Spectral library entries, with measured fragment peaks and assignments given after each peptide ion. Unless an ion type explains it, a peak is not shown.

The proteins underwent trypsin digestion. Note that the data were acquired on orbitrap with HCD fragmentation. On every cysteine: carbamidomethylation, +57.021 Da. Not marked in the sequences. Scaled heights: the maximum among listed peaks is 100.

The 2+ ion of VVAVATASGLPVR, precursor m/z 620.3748
143.118;24 = int. VA-CO|171.112;25 = int. VA|171.149;89 = a(2)|175.119;6 = y(1)
199.143;95 = b(2)|242.149;8 = int. AVA|270.180;91 = b(3)|341.219;12 = int. VAVA
341.254;14 = a(4)|354.212;23 = y(3)-NH3|369.248;6 = b(4)|371.238;18 = y(3)
541.341;24 = b(6)|628.375;23 = y(6)|699.411;27 = b(8)|800.462;62 = y(8)
853.481;7 = y(9)-H2O|871.498;100 = y(9)|970.562;31 = y(10)|1041.605;57 = y(11)
Certainty: 99%

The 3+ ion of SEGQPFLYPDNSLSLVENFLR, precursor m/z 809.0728
120.080;13 = imm. F|136.076;13 = imm. Y|173.129;11 = int. SL-CO|175.119;15 = y(1)
186.087;8 = int. GQ|189.087;12 = a(2)|201.124;12 = int. SL|217.080;28 = b(2)
217.134;9 = int. PF-CO|245.129;16 = int. PF|327.129;10 = int. PDN|358.212;20 = int. PFL
384.149;5 = b(4)-H2O|402.160;21 = b(4)|414.161;8 = int. PDNS|435.271;7 = y(3)
521.275;10 = int. PFLY|549.317;27 = y(4)|678.356;71 = y(5)|741.357;10 = b(7)-H2O
743.886;7 = y(13)-NH3++|752.394;10 = y(13)++|752.890;11 = y(13)++ isotope|759.353;20 = b(7)
777.425;72 = y(6)|833.932;20 = y(14)++|890.509;35 = y(7)|904.410;5 = b(8)-H2O
922.426;25 = b(8)|977.541;100 = y(8)|1090.621;20 = y(9)|1177.660;6 = y(10)
1335.568;8 = b(12)|1503.756;14 = y(13)
Certainty: 99%